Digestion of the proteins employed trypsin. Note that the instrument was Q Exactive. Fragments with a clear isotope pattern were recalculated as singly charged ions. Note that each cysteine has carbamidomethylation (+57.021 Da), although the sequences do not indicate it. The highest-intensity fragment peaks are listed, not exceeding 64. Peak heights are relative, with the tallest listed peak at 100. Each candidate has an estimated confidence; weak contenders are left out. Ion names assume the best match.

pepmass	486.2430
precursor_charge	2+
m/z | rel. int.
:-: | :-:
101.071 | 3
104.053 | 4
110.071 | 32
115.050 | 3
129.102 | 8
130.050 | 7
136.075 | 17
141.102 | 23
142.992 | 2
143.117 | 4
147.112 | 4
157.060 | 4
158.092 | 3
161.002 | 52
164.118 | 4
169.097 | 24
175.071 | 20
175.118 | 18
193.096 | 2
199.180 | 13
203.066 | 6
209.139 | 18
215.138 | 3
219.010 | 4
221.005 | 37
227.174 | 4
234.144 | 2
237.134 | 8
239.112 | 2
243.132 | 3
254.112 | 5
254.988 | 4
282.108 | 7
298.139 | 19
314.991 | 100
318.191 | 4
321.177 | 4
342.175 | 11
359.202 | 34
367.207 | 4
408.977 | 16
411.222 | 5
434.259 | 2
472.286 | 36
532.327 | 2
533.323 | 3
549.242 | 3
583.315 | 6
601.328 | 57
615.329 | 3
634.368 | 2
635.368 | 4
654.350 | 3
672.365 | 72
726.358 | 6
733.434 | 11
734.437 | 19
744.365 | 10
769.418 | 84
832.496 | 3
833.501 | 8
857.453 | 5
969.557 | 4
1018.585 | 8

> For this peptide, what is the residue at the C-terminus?
Arginine [R].

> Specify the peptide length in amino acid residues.
It contains 9 residues.

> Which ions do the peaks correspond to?
175.118 (y1 +R), 359.202 (y3 +PS), 472.286 (y4 +L), 601.328 (y5 +E), 672.365 (y6 +A), 769.418 (y7 +P), 203.066 (b2 +DS), 158.092 (y1-NH3), 342.175 (y3-NH3), 583.315 (y5-H2O), 654.350 (y6-H2O), 282.108 (b3-H2O), 175.071 (a2), 298.139 (internal PAE), 411.222 (internal PAEL)

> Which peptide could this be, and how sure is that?
#1 DSPAELPSR | 99%

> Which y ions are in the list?
y1, y3, y4, y5, y6 and y7.

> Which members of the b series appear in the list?
b2.